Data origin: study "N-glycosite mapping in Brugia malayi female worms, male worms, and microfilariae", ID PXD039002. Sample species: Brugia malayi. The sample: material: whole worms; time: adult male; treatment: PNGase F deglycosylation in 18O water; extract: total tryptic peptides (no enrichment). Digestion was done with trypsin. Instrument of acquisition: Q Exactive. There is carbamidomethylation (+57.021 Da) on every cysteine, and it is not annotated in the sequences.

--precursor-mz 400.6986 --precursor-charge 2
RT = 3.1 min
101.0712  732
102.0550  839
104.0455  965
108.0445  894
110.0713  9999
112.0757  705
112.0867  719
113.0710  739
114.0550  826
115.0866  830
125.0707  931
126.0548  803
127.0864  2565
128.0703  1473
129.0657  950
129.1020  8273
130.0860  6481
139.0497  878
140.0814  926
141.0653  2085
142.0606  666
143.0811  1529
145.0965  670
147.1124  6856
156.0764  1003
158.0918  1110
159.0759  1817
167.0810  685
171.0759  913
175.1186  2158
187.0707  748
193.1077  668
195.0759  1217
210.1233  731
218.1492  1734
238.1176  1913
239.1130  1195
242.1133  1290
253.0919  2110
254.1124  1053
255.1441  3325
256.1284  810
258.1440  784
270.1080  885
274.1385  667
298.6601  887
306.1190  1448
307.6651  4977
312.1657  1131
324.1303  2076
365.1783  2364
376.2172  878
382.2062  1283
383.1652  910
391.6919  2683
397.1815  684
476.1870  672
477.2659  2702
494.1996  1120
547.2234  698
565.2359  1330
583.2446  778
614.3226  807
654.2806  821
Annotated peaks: 147.1124 y1 +K, 218.1492 y2 +A, 376.2172 y4 +SA, 477.2659 y5 +T, 614.3226 y6 +H, 307.6651 y6++, 365.1783 y7++ +D, 187.0707 b2 +AD, 324.1303 b3 +H, 583.2446 b6 +TSA, 654.2806 b7 +A, 129.1020 y1-H2O, 130.0860 y1-NH3, 298.6601 y6-H2O++, 306.1190 b3-H2O, 494.1996 b5-H2O, 565.2359 b6-H2O, 159.0759 a2, 391.6919 parent-H2O++, 115.0866 AA-CO internal, 143.0811 AA internal, 239.1130 HT internal, 253.0919 DH internal, 397.1815 HTSA internal, 110.0713 immonium H
Best hit: ADHTSAAK [confident, 99%]
PTMs: none; Formula: C32H53N11O13; Mass error: +0.3 ppm; Explained intensity: 61%; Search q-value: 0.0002; Taxon: Brugia malayi; Measured neutral mass: 799.383 Da; Residues the ladder does not order: S5-A6